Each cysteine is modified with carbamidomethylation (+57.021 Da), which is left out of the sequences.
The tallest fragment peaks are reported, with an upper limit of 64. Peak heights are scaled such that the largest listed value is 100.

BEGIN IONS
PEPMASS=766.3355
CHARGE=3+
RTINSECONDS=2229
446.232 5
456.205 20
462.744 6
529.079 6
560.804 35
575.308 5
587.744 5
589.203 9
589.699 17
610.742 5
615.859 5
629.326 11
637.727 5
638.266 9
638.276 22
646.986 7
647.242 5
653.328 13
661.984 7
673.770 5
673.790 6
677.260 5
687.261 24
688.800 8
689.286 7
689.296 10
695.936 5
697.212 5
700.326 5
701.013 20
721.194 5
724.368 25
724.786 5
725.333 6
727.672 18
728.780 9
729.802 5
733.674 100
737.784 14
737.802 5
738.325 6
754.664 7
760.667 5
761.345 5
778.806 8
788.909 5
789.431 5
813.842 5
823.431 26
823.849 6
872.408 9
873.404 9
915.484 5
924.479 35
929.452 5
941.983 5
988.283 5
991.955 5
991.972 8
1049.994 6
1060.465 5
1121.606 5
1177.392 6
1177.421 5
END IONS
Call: TDGS[+79.9663]IS[+79.9663]GDRQPVTVADYISR
How sure: 0.75
Lower-ranked matches: T[+79.9663]DGSIS[+79.9663]GDRQPVTVADYISR, 0.10
Same sequence; the site is what is uncertain.
Source protein: RNA-binding protein FXR2 (FXR2, P51116)
Taxon: Homo sapiens
Precursor neutral mass: 2295.985 Da
Peak assignments (top candidate):
m/z 456.205: b5-H3PO4
m/z 462.744: y8++
m/z 560.804: y10++
m/z 589.203: b10++
m/z 637.727: b11++
m/z 638.276: b12-H3PO4++
m/z 653.328: y5
m/z 687.261: b12++
m/z 688.800: b13-H3PO4++
m/z 689.296: b13-H3PO4++ 13C
m/z 724.368: y6
m/z 728.780: b13-H2O++
m/z 733.674: precursor-H3PO4+++
m/z 737.784: b13++
m/z 738.325: b14-H3PO4++
m/z 778.806: b14-NH3++
m/z 788.909: y14++
m/z 823.431: y7
m/z 872.408: y15++
m/z 924.479: y8
m/z 991.972: y18-H3PO4++
m/z 1177.392: b10

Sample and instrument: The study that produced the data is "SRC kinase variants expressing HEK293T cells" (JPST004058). Sampled organism(s): Homo sapiens. Experimental condition: strain: HEK293T; material: cell lysate; extract: TiO2 phosphopeptide enrichment. Digest: trypsin.